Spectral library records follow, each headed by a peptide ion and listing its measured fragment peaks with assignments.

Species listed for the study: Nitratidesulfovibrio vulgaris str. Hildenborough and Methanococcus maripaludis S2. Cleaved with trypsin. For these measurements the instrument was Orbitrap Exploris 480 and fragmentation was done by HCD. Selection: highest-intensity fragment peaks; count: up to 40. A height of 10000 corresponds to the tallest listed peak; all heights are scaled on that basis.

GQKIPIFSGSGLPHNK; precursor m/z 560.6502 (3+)
110.0717 = 815 (imm. H), 120.0812 = 5991 (imm. F),
129.1027 = 10000 (y1-H2O), 147.1134 = 1298 (y1),
169.0614 = 739 (b2-NH3), 183.1499 = 1543 (int IP-CO),
186.0881 = 1501 (b2), 211.1449 = 1151 (int IP),
235.1206 = 833 (int PH), 261.1570 = 1246 (y2),
262.6645 = 721 (b5²⁺), 305.2094 = 853,
398.2158 = 751 (y3), 427.2690 = 2820 (b4),
448.7347 = 754 (y9²⁺), 495.2684 = 6377 (y4),
504.2459 = 703, 524.3226 = 1573 (b5),
551.8156 = 750, 552.3074 = 825,
627.3382 = 1710 (y12²⁺), 637.4114 = 2607 (b6),
648.3344 = 729, 665.3761 = 1580 (y6),
697.8705 = 836, 739.3753 = 705,
740.3802 = 802, 747.4039 = 1009,
752.4079 = 1434 (y7), 774.3864 = 1089,
784.4799 = 756 (b7), 791.3637 = 892,
809.4292 = 2803 (y8), 874.4929 = 1558,
878.4644 = 3159, 896.4625 = 3679 (y9),
905.4261 = 713, 940.4594 = 916,
991.5491 = 1539, 1043.5317 = 2040 (y10)
How sure: very strong, 99%

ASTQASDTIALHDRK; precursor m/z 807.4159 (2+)
101.0711 = 777 (imm. Q), 159.0769 = 881 (b2),
212.1035 = 734 (int TQ-H2O), 224.1036 = 715,
230.1139 = 2183 (int TQ), 242.1140 = 1468 (b3-H2O),
277.1509 = 853, 303.2145 = 3153 (y2),
352.1616 = 830, 370.1721 = 1369 (b4-H2O),
388.1835 = 1721 (b4), 418.2420 = 2049 (y3),
441.2113 = 842 (b5-H2O), 459.2212 = 1807 (b5),
555.3010 = 5126 (y4), 578.3111 = 748 (y10²⁺),
613.8284 = 1409 (y11²⁺), 661.2760 = 825 (b7),
668.3856 = 3262 (y5), 668.8525 = 1031 (y12-H2O²⁺),
669.3493 = 2049 (y12-NH3²⁺), 673.3931 = 1059,
677.8578 = 2048 (y12²⁺), 719.3777 = 1722 (y13-H2O²⁺),
728.3819 = 4248 (y13²⁺), 734.3625 = 740 (b14²⁺),
739.4223 = 6109 (y6), 743.3725 = 1160,
771.8982 = 1793 (y14²⁺), 789.3973 = 1478,
798.4127 = 4733 (p-H2O²⁺), 852.5081 = 2381 (y7),
857.3992 = 755 (b9-H2O), 953.5552 = 4910 (y8),
1027.5212 = 784, 1068.5820 = 3745 (y9),
1155.6139 = 10000 (y10), 1226.6510 = 8170 (y11),
1311.6201 = 1228 (b13), 1354.7078 = 1222 (y12)
How sure: very strong, 99%

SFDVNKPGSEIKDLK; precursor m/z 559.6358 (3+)
120.0811 = 1249 (imm. F), 129.1025 = 2610 (y1-H2O),
147.1131 = 764 (y1), 162.0911 = 445,
187.1082 = 1053 (int DV-CO), 207.1132 = 10000 (a2),
215.1028 = 714 (int DV), 226.1191 = 1329,
235.1081 = 1792 (b2), 243.1456 = 1573 (int NK),
260.1975 = 2136 (y2), 263.1016 = 404 (int FD),
265.1186 = 529, 329.1456 = 510 (int DVN),
350.1354 = 1512 (b3), 375.2245 = 473 (y3),
493.7796 = 562 (y9²⁺), 503.3210 = 333 (y4),
508.2873 = 1164, 557.8282 = 751 (y10²⁺),
564.8320 = 362, 593.3405 = 2150,
614.8486 = 1519 (y11²⁺), 648.8519 = 499,
657.8619 = 1187, 664.3851 = 1426 (y12²⁺),
693.3796 = 1781, 709.3518 = 1127 (b13²⁺),
712.8912 = 505 (y13-H2O²⁺), 713.3902 = 690 (y13-NH3²⁺),
721.8979 = 6323 (y13²⁺), 727.3596 = 501,
795.4327 = 356 (y14²⁺), 840.4497 = 623,
889.4991 = 407 (y8), 968.5446 = 417 (y9-H2O),
969.5218 = 363 (y9-NH3), 986.5547 = 5684 (y9),
1068.5631 = 370, 1183.5990 = 603
How sure: very strong, 99%

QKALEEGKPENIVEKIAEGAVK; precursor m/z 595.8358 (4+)
129.1028 = 6470 (y1-H2O), 130.0869 = 767 (y1-NH3),
147.1134 = 1436 (y1), 157.1345 = 685,
183.1130 = 769, 186.1242 = 925 (int GK),
200.1403 = 1412 (int KA), 228.1344 = 596 (int NI),
239.1516 = 872 (b2-H2O), 240.1344 = 2012 (b2-NH3),
288.2046 = 1426, 311.1721 = 763 (b3-NH3),
374.2437 = 650 (y4), 408.2548 = 636 (y8²⁺),
433.7417 = 763 (b8-H2O²⁺), 499.6183 = 1077 (y14³⁺),
503.2896 = 646 (y5), 519.9174 = 702,
553.3033 = 824 (b5-NH3), 574.3221 = 2847 (y6),
587.3267 = 968, 591.3329 = 4675 (p-H2O⁴⁺),
591.5809 = 10000 (p-NH3⁴⁺), 591.8305 = 8286 (p-NH3⁴⁺+i),
604.3196 = 834, 647.3510 = 974 (y18³⁺),
660.3523 = 812 (b12-H2O²⁺), 660.8529 = 1003 (b12-NH3²⁺),
673.3372 = 564, 682.3479 = 786 (b6-NH3),
685.0489 = 593 (y19³⁺), 685.3799 = 883 (y19³⁺+i),
687.4064 = 2482 (y7), 708.7274 = 1519 (y20³⁺),
748.9227 = 4880 (y14²⁺), 774.4123 = 654 (b14-H2O²⁺),
779.3739 = 2507, 815.5012 = 944 (y8),
867.4686 = 677 (b8-NH3), 944.5447 = 1398 (y9)
How sure: very strong, 99%

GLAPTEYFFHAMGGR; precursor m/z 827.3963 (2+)
120.0808 = 918 (imm. F), 129.1026 = 3314,
136.0760 = 1342 (imm. Y), 143.1183 = 2456 (a2),
171.1132 = 4047 (b2), 175.1197 = 782 (y1),
183.1498 = 659, 199.1084 = 805 (int PT),
211.1447 = 701, 242.1513 = 1120 (b3),
289.1632 = 1135 (y3), 310.1402 = 948 (int PTE-H2O),
328.1516 = 1409 (int PTE), 340.1876 = 1010,
396.7274 = 1653, 398.2388 = 575,
411.2255 = 759, 420.2045 = 1307 (y4),
458.2992 = 745, 491.2384 = 2751 (y5),
543.2524 = 818 (y9²⁺), 607.7721 = 854 (y10²⁺),
628.2995 = 3317 (y6), 658.2993 = 1242 (y11²⁺),
663.2848 = 684, 697.8233 = 872 (y12-H2O²⁺),
706.8261 = 10000 (y12²⁺), 742.3441 = 3000 (y13²⁺),
775.3689 = 3700 (y7), 792.4507 = 2908,
848.4780 = 603, 922.4351 = 4433 (y8),
925.5144 = 2883, 945.5483 = 1777,
1032.5743 = 1709, 1085.5020 = 4326 (y9),
1214.5444 = 2437 (y10), 1215.5264 = 726,
1315.5928 = 2176 (y11), 1412.6456 = 4609 (y12)
How sure: very strong, 99%